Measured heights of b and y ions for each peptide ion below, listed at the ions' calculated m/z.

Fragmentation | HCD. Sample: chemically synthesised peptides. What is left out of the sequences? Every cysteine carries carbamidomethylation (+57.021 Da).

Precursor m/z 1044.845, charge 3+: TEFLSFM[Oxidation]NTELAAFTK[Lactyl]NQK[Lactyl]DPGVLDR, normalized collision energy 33
175.119 : 1633 "y_1"
231.098 : 1984 "b_2"
290.146 : 643 "y_2"
328.690 : 128 "y_6++"
378.166 : 1342 "b_3"
386.203 : 147 "y_7++"
403.230 : 2000 "y_3"
486.261 : 54 "y_8++"
491.250 : 248 "b_4"
502.298 : 207 "y_4"
550.291 : 46 "y_9++"
559.320 : 360 "y_5"
578.282 : 143 "b_5"
656.373 : 10000 "y_6"
725.350 : 45 "b_6"
771.400 : 1415 "y_7"
872.386 : 104 "b_7"
971.516 : 1072 "y_8"
986.429 : 193 "b_8"
1087.476 : 128 "b_9"
1099.574 : 683 "y_9"
1213.617 : 1732 "y_10"
1216.519 : 360 "b_10"
1329.603 : 120 "b_11"
1400.640 : 86 "b_12"
1413.733 : 565 "y_11"
1471.677 : 52 "b_13"
1514.781 : 685 "y_12"
1618.746 : 55 "b_14"
1661.849 : 254 "y_13"
1732.886 : 189 "y_14"
1803.924 : 119 "y_15"

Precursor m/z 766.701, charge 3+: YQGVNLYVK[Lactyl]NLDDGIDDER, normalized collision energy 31
175.119 : 5815 "y_1"
292.129 : 3757 "b_2"
304.162 : 10000 "y_2"
324.153 : 502 "y_5++"
349.151 : 3118 "b_3"
419.188 : 3640 "y_3"
448.219 : 1713 "b_4"
534.215 : 8184 "y_4"
569.301 : 238 "b_9++"
626.322 : 696 "b_10++"
647.299 : 1166 "y_5"
675.346 : 8047 "b_6"
681.313 : 400 "y_11++"
704.321 : 8862 "y_6"
740.378 : 1302 "b_12++"
819.348 : 5859 "y_7"
838.409 : 3015 "b_7"
934.375 : 7837 "y_8"
937.478 : 1847 "b_8"
940.457 : 1188 "b_16++"
1047.459 : 3025 "y_9"
1068.016 : 305 "y_18++"
1137.594 : 1356 "b_9"
1161.502 : 3567 "y_10"
1361.618 : 1923 "y_11"
1364.721 : 227 "b_11"
1460.686 : 531 "y_12"
1623.750 : 374 "y_13"

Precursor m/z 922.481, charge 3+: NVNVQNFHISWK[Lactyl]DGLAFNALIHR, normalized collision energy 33
175.119 : 4062 "y_1"
213.135 : 320 "y_3++"
214.119 : 8706 "b_2"
312.178 : 2937 "y_2"
328.162 : 5400 "b_3"
425.262 : 2321 "y_3"
427.230 : 1603 "b_4"
435.751 : 481 "y_7++"
471.269 : 349 "y_8++"
527.811 : 202 "y_9++"
538.346 : 2230 "y_4"
555.289 : 225 "b_5"
556.322 : 408 "y_10++"
609.383 : 2671 "y_5"
669.331 : 227 "b_6"
713.894 : 235 "y_12++"
723.426 : 4963 "y_6"
770.389 : 203 "b_12++"
816.400 : 448 "b_7"
850.449 : 160 "y_14++"
856.413 : 233 "b_14++"
870.494 : 8389 "y_7"
906.991 : 241 "y_15++"
941.532 : 10000 "y_8"
953.459 : 947 "b_8"
975.521 : 1283 "y_16++"
1049.055 : 547 "y_17++"
1054.616 : 1639 "y_9"
1066.543 : 768 "b_9"
1106.077 : 463 "y_18++"
1111.637 : 6768 "y_10"
1153.575 : 1298 "b_10"
1170.106 : 522 "y_19++"
1171.090 : 598 "b_20++"
1219.640 : 732 "y_20++"
1226.664 : 5503 "y_11"
1276.661 : 1707 "y_21++"
1339.654 : 626 "b_11"
1426.780 : 2625 "y_12"
1539.770 : 195 "b_12"
1612.859 : 1174 "y_13"
1699.891 : 3804 "y_14"
1812.976 : 1044 "y_15"
1950.034 : 273 "y_16"

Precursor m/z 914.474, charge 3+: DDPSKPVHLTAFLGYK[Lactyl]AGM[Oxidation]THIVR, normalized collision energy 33
175.119 : 6367 "y_1"
274.187 : 2191 "y_2"
313.193 : 4258 "y_5++"
387.271 : 1219 "y_3"
415.221 : 1106 "y_7++"
438.714 : 3325 "b_8++"
450.740 : 1597 "y_8++"
524.330 : 2157 "y_4"
545.780 : 1663 "b_10++"
550.798 : 1788 "y_9++"
581.299 : 3308 "b_11++"
625.378 : 1841 "y_5"
632.329 : 1277 "y_10++"
654.833 : 3149 "b_12++"
711.375 : 1897 "b_13++"
739.886 : 2695 "b_14++"
829.435 : 8545 "y_7"
900.472 : 10000 "y_8"
1100.091 : 2227 "y_19++"
1100.588 : 7964 "y_9"
1263.651 : 2257 "y_10"
1320.673 : 6377 "y_11"
1433.757 : 1307 "y_12"
1478.764 : 1271 "b_14"

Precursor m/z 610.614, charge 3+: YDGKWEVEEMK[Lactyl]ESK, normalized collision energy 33
147.113 : 3352 "y_1"
234.145 : 4836 "y_2"
279.098 : 3013 "b_2"
282.155 : 313 "y_4++"
336.119 : 251 "b_3"
347.676 : 797 "y_5++"
363.187 : 3718 "y_3"
390.172 : 570 "b_6++"
464.214 : 646 "b_4"
563.304 : 7964 "y_4"
650.293 : 1472 "b_5"
694.344 : 6724 "y_5"
734.327 : 399 "b_11++"
747.861 : 583 "y_11++"
776.372 : 1642 "y_12++"
779.336 : 5703 "b_6"
823.387 : 8833 "y_6"
833.885 : 1526 "y_13++"
878.404 : 2328 "b_7"
952.429 : 10000 "y_7"
1007.447 : 595 "b_8"
1051.498 : 5010 "y_8"
1136.490 : 511 "b_9"
1180.540 : 3633 "y_9"
1267.530 : 375 "b_10"
1366.620 : 3042 "y_10"

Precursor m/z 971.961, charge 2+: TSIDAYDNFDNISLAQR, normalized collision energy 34
175.119 : 10000 "y_1"
189.087 : 1467 "b_2"
303.178 : 1614 "y_2"
374.215 : 2551 "y_3"
487.299 : 1562 "y_4"
574.331 : 4646 "y_5"
687.415 : 1737 "y_6"
801.458 : 3677 "y_7"
916.485 : 4158 "y_8"
1063.553 : 2864 "y_9"
1177.596 : 4377 "y_10"
1292.623 : 6475 "y_11"
1455.686 : 4634 "y_12"
1526.723 : 1166 "y_13"
1641.750 : 2057 "y_14"
1768.802 : 1158 "b_16"

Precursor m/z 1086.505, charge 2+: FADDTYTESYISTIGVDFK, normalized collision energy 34
147.113 : 2341 "y_1"
219.113 : 3489 "b_2"
294.181 : 6514 "y_2"
334.140 : 2913 "b_3"
409.208 : 4897 "y_3"
449.167 : 2607 "b_4"
508.277 : 1934 "y_4"
550.214 : 1331 "b_5"
565.298 : 10000 "y_5"
678.382 : 3333 "y_6"
713.278 : 620 "b_6"
779.430 : 2759 "y_7"
814.325 : 410 "b_7"
866.462 : 6138 "y_8"
943.368 : 284 "b_8"
979.546 : 3059 "y_9"
1142.609 : 2343 "y_10"
1229.641 : 3452 "y_11"
1358.684 : 2277 "y_12"
1459.731 : 2976 "y_13"
1622.795 : 1503 "y_14"
1723.843 : 479 "y_15"

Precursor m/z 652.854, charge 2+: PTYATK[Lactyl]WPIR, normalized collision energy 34
175.119 : 1836 "y_1"
199.108 : 3601 "b_2"
288.203 : 264 "y_2"
362.171 : 1388 "b_3"
385.256 : 3018 "y_3"
433.208 : 712 "b_4"
436.753 : 121 "y_6++"
534.256 : 144 "b_5"
571.335 : 3394 "y_4"
734.372 : 231 "b_6"
771.451 : 2537 "y_5"
872.499 : 5962 "y_6"
920.451 : 161 "b_7"
943.536 : 7563 "y_7"
1106.599 : 10000 "y_8"
1207.647 : 6353 "y_9"

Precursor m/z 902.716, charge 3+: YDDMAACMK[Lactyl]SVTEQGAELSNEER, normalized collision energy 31
175.119 : 3982 "y_1"
279.098 : 1055 "b_2"
304.162 : 2412 "y_2"
394.124 : 3999 "b_3"
433.204 : 813 "y_3"
474.225 : 607 "y_8++"
525.165 : 487 "b_4"
547.247 : 2166 "y_4"
566.765 : 456 "y_10++"
596.202 : 1259 "b_5"
634.279 : 10000 "y_5"
667.239 : 958 "b_6"
747.363 : 4927 "y_6"
774.860 : 419 "y_14++"
851.841 : 99 "b_14++"
876.406 : 5391 "y_7"
947.443 : 3652 "y_8"
1004.464 : 9019 "y_9"
1132.523 : 2092 "y_10"
1157.011 : 46 "y_20++"
1261.566 : 977 "y_11"
1362.613 : 2974 "y_12"
1461.682 : 361 "y_13"
1548.714 : 1356 "y_14"